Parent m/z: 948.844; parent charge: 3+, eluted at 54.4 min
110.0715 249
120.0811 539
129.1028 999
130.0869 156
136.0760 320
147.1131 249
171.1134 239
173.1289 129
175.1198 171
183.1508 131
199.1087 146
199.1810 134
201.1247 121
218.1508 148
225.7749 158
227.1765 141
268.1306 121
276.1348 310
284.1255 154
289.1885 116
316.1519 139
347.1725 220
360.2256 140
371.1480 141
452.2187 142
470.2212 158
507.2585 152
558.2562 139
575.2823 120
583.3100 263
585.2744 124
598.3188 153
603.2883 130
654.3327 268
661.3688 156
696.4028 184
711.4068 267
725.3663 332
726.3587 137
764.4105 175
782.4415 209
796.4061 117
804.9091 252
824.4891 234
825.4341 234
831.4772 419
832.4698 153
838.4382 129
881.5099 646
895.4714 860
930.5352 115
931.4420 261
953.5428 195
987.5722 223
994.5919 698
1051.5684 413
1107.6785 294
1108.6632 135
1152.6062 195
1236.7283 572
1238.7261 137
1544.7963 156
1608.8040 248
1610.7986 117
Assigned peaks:
m/z 120.0811: imm(F)
m/z 129.1028: y1-H2O
m/z 130.0869: y1-NH3
m/z 147.1131: y1
m/z 171.1134: b2
m/z 199.1087: internal PT
m/z 199.1810: internal LI-CO
m/z 201.1247: y2-NH3
m/z 218.1508: y2
m/z 227.1765: internal LI
m/z 284.1255: internal PGE
m/z 289.1885: y3
m/z 316.1519: internal ESV
m/z 360.2256: y4
m/z 507.2585: y5
m/z 558.2562: internal PTSGNT
m/z 583.3100: internal PGESVL
m/z 654.3327: y6
m/z 661.3688: y7-CH4SO
m/z 725.3663: y7
m/z 782.4415: b8
m/z 796.4061: y17-NH3++
m/z 804.9091: y17++
m/z 831.4772: y9-CH4SO
m/z 838.4382: y8
m/z 881.5099: b9
m/z 895.4714: y9
m/z 994.5919: b10
m/z 1051.5684: y11
m/z 1107.6785: b11
m/z 1152.6062: y12
m/z 1236.7283: b12
m/z 1608.8040: y17
Putative IDs:
* GLIKPGESVLIEPTSGNTGVGLAFM(ox)AAAK - firm
Chemical formula: C126H210N32O40S
Share of listed intensity explained: 64%
Bond coverage: 17 of 28
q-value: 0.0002

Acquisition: Cleavage enzyme: trypsin. The fragments were produced by HCD.